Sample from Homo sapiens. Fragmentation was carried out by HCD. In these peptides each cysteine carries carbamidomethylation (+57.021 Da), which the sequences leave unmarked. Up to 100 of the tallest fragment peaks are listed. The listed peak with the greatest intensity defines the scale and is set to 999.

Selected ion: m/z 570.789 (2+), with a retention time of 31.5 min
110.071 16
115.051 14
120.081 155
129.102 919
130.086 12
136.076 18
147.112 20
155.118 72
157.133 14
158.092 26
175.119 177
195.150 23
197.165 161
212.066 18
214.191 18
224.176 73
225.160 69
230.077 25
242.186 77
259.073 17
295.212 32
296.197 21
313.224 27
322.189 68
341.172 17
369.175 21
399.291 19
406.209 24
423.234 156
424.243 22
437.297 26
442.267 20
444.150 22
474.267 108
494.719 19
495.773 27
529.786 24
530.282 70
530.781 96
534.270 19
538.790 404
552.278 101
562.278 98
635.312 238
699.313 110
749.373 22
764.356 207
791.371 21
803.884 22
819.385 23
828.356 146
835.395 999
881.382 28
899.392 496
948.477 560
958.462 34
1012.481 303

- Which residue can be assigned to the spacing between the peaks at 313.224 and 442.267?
  Gap: 129.043 | Match: glutamate (E) | Residue mass: 129.043

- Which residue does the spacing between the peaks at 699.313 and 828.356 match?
  The gap equals 129.043 and corresponds to glutamate (E), which has a residue mass of 129.043.

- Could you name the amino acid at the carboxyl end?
  R (arginine).

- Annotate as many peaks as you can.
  [(835.40, "y(7)-CH4SO+"), (948.48, "y(8)-CH4SO+"), (899.39, "y(7)+"), (538.79, "prec-CH4SO++"), (1012.48, "y(8)+"), (635.31, "y(5)-CH4SO+"), (764.36, "y(6)-CH4SO+"), (175.12, "y(1)+"), (423.23, "y(3)+"), (120.08, "imm F"), (828.36, "y(6)+"), (699.31, "y(5)+"), (552.28, "y(4)+"), (562.28, "prec-NH3++"), (242.19, "b(2)+"), (224.18, "b(2)-H2O+"), (225.16, "b(2)-NH3+"), (322.19, "y(2)+"), (295.21, "b(3)-H2O+"), (881.38, "y(7)-H2O+"), (313.22, "b(3)+"), (158.09, "y(1)-NH3+"), (406.21, "y(3)-NH3+"), (819.39, "b(7)+"), (296.20, "b(3)-NH3+"), (442.27, "b(4)+"), (534.27, "y(4)-H2O+"), (214.19, "a(2)+")]

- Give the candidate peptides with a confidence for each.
  KLAEM[Oxidation]ETFR
How sure: high
Other possibilities: nothing close

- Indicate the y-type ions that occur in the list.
  y1, y2, y3, y4, y5, y6, y7 and y8.

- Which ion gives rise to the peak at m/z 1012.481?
  mz=1012.481; ion=y(8)+; description=the last 8 residues (LAEMETFR), charge 1+